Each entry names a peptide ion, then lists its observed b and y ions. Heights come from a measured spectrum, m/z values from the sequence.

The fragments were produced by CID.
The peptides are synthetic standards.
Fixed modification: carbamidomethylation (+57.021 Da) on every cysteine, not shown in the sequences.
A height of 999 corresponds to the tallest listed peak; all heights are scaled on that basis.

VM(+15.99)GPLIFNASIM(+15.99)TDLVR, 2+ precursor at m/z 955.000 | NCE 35
387.271 80 y3
502.298 40 y4
514.269 40 b5
603.346 90 y5
627.353 280 b6
698.369 20 y12 2+
750.381 200 y6
754.911 10 y13 2+
774.422 140 b7
803.437 110 y14 2+
831.948 539 y15 2+
863.466 110 y7
888.465 140 b8
905.466 120 y16 2+
1021.535 210 y9
1046.534 30 b10
1135.578 400 y10
1159.618 80 b11
1282.646 999 y11
1306.653 30 b12
1395.730 150 y12
1407.701 20 b13
1508.814 10 y13
1522.728 30 b14
1605.867 30 y14
1635.812 20 b15
1662.888 80 y15
1734.880 50 b16

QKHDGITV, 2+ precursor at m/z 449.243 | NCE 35
219.134 999 y2
257.161 94 b2
321.166 12 y6 2+
332.218 35 y3
340.180 35 b6 2+
385.214 71 y7 2+
389.239 94 y4
390.704 705 b7 2+
394.220 59 b3
504.266 59 y5
509.247 82 b4
566.268 24 b5
641.325 458 y6
679.352 282 b6
769.420 12 y7
780.400 47 b7

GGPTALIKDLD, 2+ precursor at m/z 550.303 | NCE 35
247.129 40 y2
313.151 30 b4
362.156 20 y3
369.729 10 b8 2+
384.188 290 b5
427.243 380 b9 2+
444.755 90 y8 2+
483.785 999 b10 2+
490.251 180 y4
493.282 490 y9 2+
497.272 999 b6
521.793 390 y10 2+
603.335 160 y5
610.356 140 b7
716.419 639 y6
738.451 40 b8
787.456 130 y7
853.478 270 b9
888.504 80 y8
966.562 130 b10
985.556 30 y9

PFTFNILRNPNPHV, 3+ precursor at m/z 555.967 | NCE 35
245.128 133 b2
255.145 31 y2
282.150 10 y5 2+
346.176 41 b3
352.198 122 y3
466.241 20 y4
473.764 51 y8 2+
495.282 92 b8 2+
530.307 31 y9 2+
563.294 51 y5
587.328 71 y10 2+
600.830 10 b10 2+
607.287 10 b5
657.851 112 b11 2+
660.862 255 y11 2+
677.337 51 y6
706.378 51 b12 2+
711.386 999 y12 2+
720.372 20 b6
774.907 61 b13 2+
784.920 581 y13 2+
833.456 31 b7
946.522 20 y8

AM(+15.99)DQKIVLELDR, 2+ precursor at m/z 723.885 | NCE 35
290.146 50 y2
334.107 100 b3
403.230 250 y3
462.165 150 b4
532.273 300 y4
557.335 250 y9 2+
590.260 150 b5
614.848 400 y10 2+
645.357 549 y5
688.366 200 y11 2+
703.344 300 b6
744.425 899 y6
802.413 200 b7
857.509 999 y7
915.497 150 b8
985.604 350 y8
1044.539 150 b9
1113.663 200 y9
1228.690 200 y10
1272.650 250 b11

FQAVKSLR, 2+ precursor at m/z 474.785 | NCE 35
175.119 40 y1
276.134 380 b2
288.203 20 y2
337.221 130 y6 2+
347.171 240 b3
375.235 190 y3
401.251 120 y7 2+
446.240 80 b4
503.330 320 y4
602.398 290 y5
673.436 999 y6
774.451 20 b7
801.494 10 y7

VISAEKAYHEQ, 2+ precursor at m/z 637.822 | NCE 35
213.160 60 b2
276.119 40 y2
300.192 50 b3
371.229 20 b4
388.190 60 y6 2+
413.178 160 y3
452.712 60 y7 2+
488.230 70 y8 2+
500.271 170 b5
531.746 999 y9 2+
564.788 579 b10 2+
576.241 120 y4
588.288 290 y10 2+
628.366 380 b6
647.278 150 y5
699.404 100 b7
775.373 210 y6
862.467 140 b8
904.416 160 y7
975.453 100 y8
999.526 310 b9
1062.485 589 y9
1128.568 210 b10
1175.569 10 y10

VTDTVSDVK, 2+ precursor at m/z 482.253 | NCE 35
147.113 20 y1
201.123 300 b2
246.181 170 y2
316.150 50 b3
361.208 50 y3
382.195 10 y7 2+
417.198 100 b4
432.719 30 y8 2+
448.240 240 y4
516.266 100 b5
547.309 140 y5
603.298 20 b6
648.356 170 y6
718.325 100 b7
763.383 999 y7
817.394 20 b8
864.431 180 y8